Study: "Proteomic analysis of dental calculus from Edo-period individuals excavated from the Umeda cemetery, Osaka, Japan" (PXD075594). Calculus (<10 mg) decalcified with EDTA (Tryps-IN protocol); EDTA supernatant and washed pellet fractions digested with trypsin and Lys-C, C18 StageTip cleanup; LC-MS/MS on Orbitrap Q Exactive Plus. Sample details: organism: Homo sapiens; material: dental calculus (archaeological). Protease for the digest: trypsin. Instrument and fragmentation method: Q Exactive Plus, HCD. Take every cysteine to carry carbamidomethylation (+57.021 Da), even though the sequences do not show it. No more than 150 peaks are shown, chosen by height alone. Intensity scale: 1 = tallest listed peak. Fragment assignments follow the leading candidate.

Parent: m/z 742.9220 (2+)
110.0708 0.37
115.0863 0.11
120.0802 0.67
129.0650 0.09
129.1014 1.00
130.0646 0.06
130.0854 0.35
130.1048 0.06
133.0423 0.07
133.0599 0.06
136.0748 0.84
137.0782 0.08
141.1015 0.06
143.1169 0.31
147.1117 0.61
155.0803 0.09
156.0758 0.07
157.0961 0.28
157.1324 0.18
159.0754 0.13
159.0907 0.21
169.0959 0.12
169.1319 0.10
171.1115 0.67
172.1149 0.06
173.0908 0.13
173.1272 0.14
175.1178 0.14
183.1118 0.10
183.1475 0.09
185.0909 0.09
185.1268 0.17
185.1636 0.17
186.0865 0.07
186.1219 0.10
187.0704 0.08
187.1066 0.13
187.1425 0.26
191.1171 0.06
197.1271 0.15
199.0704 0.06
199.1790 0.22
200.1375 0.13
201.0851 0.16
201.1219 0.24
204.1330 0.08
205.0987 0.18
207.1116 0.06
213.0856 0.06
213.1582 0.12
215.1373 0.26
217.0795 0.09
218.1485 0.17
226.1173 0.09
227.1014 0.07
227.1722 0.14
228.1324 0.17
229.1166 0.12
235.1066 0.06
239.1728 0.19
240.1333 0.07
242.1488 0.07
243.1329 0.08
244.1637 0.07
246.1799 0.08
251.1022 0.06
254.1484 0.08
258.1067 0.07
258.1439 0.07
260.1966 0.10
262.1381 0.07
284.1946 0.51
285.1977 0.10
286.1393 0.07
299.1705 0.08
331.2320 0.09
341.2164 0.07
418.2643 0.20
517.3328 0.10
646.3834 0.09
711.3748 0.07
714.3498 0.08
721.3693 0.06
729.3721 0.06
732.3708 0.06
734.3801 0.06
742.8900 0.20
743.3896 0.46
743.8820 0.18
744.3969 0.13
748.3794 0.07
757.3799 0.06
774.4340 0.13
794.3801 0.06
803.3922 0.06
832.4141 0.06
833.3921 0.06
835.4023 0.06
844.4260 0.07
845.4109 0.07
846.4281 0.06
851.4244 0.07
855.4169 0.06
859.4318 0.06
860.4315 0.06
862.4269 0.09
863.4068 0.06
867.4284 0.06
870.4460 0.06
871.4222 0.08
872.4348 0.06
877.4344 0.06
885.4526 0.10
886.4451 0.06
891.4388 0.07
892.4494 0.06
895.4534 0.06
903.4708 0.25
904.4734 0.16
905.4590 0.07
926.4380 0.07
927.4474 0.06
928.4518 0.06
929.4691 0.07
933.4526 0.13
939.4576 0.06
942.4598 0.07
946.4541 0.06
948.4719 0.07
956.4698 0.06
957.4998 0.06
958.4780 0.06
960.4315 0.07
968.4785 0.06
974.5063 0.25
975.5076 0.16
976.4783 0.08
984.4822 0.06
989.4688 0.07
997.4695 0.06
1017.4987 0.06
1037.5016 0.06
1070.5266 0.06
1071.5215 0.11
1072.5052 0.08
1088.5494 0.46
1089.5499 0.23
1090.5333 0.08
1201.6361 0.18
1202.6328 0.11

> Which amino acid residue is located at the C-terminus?
Lysine, symbol K.

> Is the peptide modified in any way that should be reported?
None.

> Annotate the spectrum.
y1 147.1117
y2 218.1485
y3 331.2320
y4 418.2643
y5 517.3328
y7 774.4340
y8 903.4708
y9 974.5063
y10 1088.5494
y11 1201.6361
b2 171.1115
b3 284.1946
y1-H2O 129.1014
y1-NH3 130.0854
y2-H2O 200.1375
y2-NH3 201.1219
y8-H2O 885.4526
y8-NH3 886.4451
y10-NH3 1071.5215
a2 143.1169
int LNA 299.1705
int LLN 341.2164
y1-H2O isotope 130.1048
b2 isotope 172.1149
b3 isotope 285.1977
y8 isotope 904.4734
y9 isotope 975.5076
y10 isotope 1089.5499
y11 isotope 1202.6328

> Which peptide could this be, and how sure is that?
{"VALLNAEQEVSLAK": "99%"}

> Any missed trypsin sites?
There are none.